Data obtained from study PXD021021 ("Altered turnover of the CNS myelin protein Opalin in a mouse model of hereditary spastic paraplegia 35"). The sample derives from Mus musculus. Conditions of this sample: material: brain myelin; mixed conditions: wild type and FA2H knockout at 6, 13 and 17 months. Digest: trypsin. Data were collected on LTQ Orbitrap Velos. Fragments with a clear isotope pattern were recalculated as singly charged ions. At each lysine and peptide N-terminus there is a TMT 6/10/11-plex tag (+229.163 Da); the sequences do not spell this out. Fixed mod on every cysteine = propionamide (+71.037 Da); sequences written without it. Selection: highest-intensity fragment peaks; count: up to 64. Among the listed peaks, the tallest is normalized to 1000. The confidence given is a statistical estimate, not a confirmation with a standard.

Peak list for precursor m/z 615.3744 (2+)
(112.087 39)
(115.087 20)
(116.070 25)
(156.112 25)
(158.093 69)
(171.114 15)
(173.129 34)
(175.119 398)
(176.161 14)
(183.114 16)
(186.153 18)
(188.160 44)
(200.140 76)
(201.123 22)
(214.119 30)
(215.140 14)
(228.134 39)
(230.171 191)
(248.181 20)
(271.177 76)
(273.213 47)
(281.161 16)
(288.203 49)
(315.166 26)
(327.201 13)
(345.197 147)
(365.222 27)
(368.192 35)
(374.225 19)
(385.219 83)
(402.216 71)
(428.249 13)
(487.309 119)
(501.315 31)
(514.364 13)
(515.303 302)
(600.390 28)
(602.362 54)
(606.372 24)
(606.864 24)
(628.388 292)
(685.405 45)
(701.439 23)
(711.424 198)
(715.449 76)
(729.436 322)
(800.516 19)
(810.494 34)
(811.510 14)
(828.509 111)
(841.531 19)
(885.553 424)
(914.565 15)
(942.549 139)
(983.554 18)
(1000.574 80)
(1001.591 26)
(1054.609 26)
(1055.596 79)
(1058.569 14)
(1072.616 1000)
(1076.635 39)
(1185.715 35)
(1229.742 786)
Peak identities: 175.119 y1 +R, 288.203 y2 +L, 501.315 y4 +VN, 602.362 y5 +T, 715.449 y6 +L, 885.553 y8 +GL, 345.197 b1 +D, 402.216 b2 +G, 515.303 b3 +L, 628.388 b4 +L, 729.436 b5 +T, 828.509 b6 +V, 942.549 b7 +N, 158.093 y1-NH3, 271.177 y2-NH3, 385.219 y3-NH3, 811.510 y7-NH3, 711.424 b5-H2O, 810.494 b6-H2O, 374.225 a2, 487.309 a3, 600.390 a4, 701.439 a5, 606.372 parent-H2O^2, 606.864 parent-NH3^2, 1229.742 parent, 171.114 internal GL, 173.129 internal TV-CO, 183.114 internal TV-H2O, 200.140 internal NL-CO, 201.123 internal TV, 214.119 internal VN, 215.140 internal LT, 228.134 internal NL, 315.166 internal TVN, 327.201 internal VNL, 428.249 internal LTVN, 112.087 R-NH3 immonium, 230.171 intact tag
Match: DGLLTVNLR
Reliability: 99%
Mods: only the fixed ones
Calculated mass: 1228.7342 Da
Mass error: +0.0 ppm
Share of listed intensity explained: 72%
Bonds covered: 8 of 8
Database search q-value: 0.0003
Source protein: Pleckstrin homology domain-containing family B member 1 (Plekhb1, Q9QYE9)
Location: 93-101